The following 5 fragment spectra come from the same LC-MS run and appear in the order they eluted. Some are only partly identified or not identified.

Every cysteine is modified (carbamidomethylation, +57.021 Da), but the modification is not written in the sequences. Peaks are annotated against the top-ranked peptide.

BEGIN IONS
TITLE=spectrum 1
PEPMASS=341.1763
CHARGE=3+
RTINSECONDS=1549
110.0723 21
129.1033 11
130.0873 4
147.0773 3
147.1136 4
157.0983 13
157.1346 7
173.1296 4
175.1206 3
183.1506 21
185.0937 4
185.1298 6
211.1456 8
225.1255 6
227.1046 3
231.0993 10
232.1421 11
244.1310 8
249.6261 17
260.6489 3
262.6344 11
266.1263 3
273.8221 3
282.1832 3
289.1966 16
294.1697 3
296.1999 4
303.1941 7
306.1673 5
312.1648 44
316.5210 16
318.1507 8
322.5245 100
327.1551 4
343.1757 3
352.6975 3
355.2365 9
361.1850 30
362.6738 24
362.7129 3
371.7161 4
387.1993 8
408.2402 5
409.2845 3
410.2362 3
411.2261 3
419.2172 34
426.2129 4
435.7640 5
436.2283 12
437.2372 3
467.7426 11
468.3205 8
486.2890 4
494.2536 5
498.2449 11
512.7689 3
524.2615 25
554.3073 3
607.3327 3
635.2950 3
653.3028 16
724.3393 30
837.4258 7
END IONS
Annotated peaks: y8+++ (312.16) | y7++ (419.22) | y6 (724.34) | y4 (524.26) | y6++ (362.67) | imm(H) (110.07) | y5 (653.30) | a2 (157.10) | b8-NH3++ (436.23) | y4++ (262.63) | y8++ (467.74) | y2 (231.10) | y3 (387.20) | y5-H2O++ (318.15) | y7 (837.43) | b2 (185.09) | y5++ (327.16) | internal-PLA (282.18) | internal-PLAE (411.23) | y5-H2O (635.30)
Sequence: SPLAEHRPD - 0.99
Mods: none; Calculated monoisotopic mass: 1020.4989 Da; Precursor error: +8.0 ppm

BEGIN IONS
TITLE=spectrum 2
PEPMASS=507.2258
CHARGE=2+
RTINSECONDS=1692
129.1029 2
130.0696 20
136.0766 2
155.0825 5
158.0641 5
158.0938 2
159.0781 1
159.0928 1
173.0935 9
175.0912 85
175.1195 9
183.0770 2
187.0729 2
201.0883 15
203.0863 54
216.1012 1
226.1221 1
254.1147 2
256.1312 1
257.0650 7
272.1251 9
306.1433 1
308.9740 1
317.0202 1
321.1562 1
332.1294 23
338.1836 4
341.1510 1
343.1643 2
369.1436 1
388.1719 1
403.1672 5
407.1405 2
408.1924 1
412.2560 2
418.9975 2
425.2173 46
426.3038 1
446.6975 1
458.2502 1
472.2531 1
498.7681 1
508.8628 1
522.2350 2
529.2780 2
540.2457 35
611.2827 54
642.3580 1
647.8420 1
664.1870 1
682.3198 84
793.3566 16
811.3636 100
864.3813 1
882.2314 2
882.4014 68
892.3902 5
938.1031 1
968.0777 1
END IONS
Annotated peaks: y7 (811.36) | a2 (175.09) | y6 (682.32) | y8 (882.40) | y5 (611.28) | b2 (203.09) | y3 (425.22) | y4 (540.25) | b3 (332.13) | y7-H2O (793.36) | internal-AE (201.09) | y1 (175.12) | internal-AEA (272.13) | internal-AE-CO (173.09) | b4 (403.17) | y2 (338.18) | internal-AE-H2O (183.08) | internal-AEA-H2O (254.11) | y4-H2O (522.24) | internal-AD (187.07) | imm(Y) (136.08) | internal-AEAA (343.16) | y1-NH3 (158.09) | y3-NH3 (408.19) | y2-NH3 (321.16) | y5++ (306.14) | internal-AD-CO (159.08)
Sequence: MAEAADSYR - 0.99
Mods: none; Calculated monoisotopic mass: 1012.4284 Da; Precursor error: +8.5 ppm

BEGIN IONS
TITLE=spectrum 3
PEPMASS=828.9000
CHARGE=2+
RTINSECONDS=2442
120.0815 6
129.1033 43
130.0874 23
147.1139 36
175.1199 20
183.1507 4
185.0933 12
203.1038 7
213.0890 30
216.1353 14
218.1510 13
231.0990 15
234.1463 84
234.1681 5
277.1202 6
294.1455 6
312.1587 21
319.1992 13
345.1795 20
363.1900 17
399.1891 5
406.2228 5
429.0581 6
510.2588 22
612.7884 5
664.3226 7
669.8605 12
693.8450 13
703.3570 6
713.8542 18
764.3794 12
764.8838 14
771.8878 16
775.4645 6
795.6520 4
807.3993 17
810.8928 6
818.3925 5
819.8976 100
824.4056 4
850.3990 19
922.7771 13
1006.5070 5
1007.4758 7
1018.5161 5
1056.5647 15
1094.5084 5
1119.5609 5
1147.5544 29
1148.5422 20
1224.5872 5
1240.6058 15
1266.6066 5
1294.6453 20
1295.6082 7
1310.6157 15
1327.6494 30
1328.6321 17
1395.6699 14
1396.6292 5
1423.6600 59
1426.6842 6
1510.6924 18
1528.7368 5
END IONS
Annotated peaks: precursor-H2O++ (819.90) | y2 (234.15) | b12 (1423.66) | y1-H2O (129.10) | y1 (147.11) | y11 (1327.65) | b2-H2O (213.09) | b10 (1147.55) | y1-NH3 (130.09) | y4 (510.26) | b3-H2O (312.16) | y3-H2O (345.18) | y7 (850.40) | y12++ (713.85) | b13 (1510.69) | b7 (807.40) | y3 (363.19) | b2 (231.10) | y10 (1240.61) | y11-NH3 (1310.62) | y2-H2O (216.14) | a12 (1395.67) | y13++ 13C (764.88) | y13++ (764.38) | y11++ (664.32) | a2 (203.10) | imm(F) (120.08) | internal-EF (277.12) | y8 (1006.51) | b4-H2O (399.19)
Sequence: ETVSSFRPNEFESK - 0.99
Mods: none; Calculated monoisotopic mass: 1655.7791 Da; Precursor error: +3.8 ppm

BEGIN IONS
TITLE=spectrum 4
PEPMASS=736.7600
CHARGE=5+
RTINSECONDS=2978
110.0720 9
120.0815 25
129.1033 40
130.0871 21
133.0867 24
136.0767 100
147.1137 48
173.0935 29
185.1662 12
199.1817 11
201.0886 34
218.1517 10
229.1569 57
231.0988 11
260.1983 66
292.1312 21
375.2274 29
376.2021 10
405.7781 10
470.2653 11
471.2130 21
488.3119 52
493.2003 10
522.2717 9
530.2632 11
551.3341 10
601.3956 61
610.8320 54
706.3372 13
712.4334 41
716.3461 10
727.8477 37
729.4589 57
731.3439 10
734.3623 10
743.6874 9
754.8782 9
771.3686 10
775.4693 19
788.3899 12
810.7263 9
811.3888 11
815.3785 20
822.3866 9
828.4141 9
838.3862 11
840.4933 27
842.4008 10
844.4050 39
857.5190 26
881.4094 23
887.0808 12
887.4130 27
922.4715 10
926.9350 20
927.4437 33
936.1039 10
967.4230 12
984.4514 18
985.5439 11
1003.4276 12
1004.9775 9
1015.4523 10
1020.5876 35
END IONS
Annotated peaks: imm(Y) (136.08) | y2 (260.20) | y5 (601.40) | y6 (729.46) | y4 (488.31) | y1 (147.11) | y6-NH3 (712.43) | y1-H2O (129.10) | y3 (375.23) | y1-NH3 (130.09) | b24+++ (984.45) | internal-QLLD (470.27)
Sequence: (ac)-QISALEEEICQIWGETKCQNAEYKQLLDIK - 0.60

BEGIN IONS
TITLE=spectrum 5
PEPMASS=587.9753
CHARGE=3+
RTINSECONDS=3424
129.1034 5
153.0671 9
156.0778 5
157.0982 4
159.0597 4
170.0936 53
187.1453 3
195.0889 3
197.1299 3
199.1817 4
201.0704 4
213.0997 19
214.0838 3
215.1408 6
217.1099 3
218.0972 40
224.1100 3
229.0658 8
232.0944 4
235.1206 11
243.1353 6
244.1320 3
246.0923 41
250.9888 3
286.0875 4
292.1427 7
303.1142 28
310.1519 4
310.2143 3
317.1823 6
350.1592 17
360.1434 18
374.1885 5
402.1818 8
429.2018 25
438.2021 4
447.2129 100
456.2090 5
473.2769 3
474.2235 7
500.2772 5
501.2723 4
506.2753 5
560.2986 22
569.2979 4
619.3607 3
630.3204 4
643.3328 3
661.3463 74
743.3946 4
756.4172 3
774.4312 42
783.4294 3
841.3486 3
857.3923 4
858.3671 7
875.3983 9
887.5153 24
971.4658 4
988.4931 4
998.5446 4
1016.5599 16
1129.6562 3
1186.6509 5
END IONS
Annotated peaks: y4 (447.21) | y6 (661.35) | y7 (774.43) | b2 (246.09) | a2 (218.10) | b3 (303.11) | y4-H2O (429.20) | y8 (887.52) | y5 (560.30) | y2 (213.10) | y3 (350.16) | y9 (1016.56) | internal-PH (235.12) | b9 (875.40) | b2-NH3 (229.07) | b4 (402.18) | b9-NH3 (858.37) | internal-PHG (292.14) | internal-IT (215.14) | internal-LE (243.14) | y15+++ (506.28) | internal-GV-CO (129.10) | a4 (374.19) | y1 (156.08) | y9-H2O (998.54) | internal-GV (157.10) | b10-NH3 (971.47) | b9-H2O (857.39) | internal-SSG (232.09) | b3-NH3 (286.09) | internal-SSG-H2O (214.08) | internal-IT-CO (187.15) | y4++ (224.11) | internal-IT-H2O (197.13) | y6-H2O (643.33) | internal-GVS (244.13) | y2-H2O (195.09) | y7-H2O (756.42)
Sequence: NMGVSSGLELITLPHGH - 0.90; or NMGVSSGLELLTLPHGH - 0.10
Mods: none; Calculated monoisotopic mass: 1760.8880 Da; Precursor error: +9.1 ppm

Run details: organism=Homo sapiens. The experiment used HCD for fragmentation.